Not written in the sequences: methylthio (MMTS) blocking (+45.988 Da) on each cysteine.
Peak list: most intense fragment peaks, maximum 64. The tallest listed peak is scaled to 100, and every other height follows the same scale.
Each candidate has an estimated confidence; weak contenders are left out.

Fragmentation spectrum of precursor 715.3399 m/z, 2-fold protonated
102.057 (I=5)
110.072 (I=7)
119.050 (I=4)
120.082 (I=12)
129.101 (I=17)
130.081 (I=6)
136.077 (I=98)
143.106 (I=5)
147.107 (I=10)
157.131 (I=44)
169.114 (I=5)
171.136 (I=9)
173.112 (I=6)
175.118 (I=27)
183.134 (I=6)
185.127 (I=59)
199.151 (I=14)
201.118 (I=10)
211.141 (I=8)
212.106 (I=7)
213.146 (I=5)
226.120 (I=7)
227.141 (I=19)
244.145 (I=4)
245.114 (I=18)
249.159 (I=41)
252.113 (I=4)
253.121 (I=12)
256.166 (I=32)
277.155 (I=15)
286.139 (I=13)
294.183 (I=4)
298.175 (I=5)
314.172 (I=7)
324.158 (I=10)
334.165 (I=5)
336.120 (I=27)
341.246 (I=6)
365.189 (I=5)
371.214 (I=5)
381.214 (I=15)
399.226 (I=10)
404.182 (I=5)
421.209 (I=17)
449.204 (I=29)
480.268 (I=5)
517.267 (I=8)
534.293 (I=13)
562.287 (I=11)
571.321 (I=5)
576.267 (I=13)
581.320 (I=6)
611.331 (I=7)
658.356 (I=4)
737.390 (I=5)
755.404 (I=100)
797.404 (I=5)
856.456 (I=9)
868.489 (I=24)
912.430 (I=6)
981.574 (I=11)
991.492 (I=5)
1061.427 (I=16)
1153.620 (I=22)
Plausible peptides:
1) LAAICDTDTVSFK [almost certain, 99%]
PTMs: only the fixed ones; Formula: C61H100N14O21S2; Theoretical neutral mass: 1428.6629 Da; Error: +1.6 ppm; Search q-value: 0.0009; Measured neutral mass: 1428.665 Da
Assigned peaks:
ion	m/z
y2	294.183
y3	381.214
y5	581.320
y7	797.404
y8	912.430
y9	1061.427
b2	185.127
b3	256.166
y1-H2O	129.101
y2-NH3	277.155
a2	157.131
imm. F	120.082

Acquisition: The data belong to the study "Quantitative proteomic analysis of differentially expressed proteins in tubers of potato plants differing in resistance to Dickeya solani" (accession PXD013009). The biological material was derived from Solanum tuberosum. Lyophilized tuber tissue solubilized in ammonium bicarbonate/SDS, acetone precipitated, Lys-C and trypsin digested; nanoACQUITY BEH C18 nano-LC (5-35% acetonitrile, 180 min) coupled to Q Exactive, data-dependent MS/MS. Recorded for this sample: material: tuber tissue. Peptides were produced with trypsin as the protease. What were the spectra measured on? Q Exactive.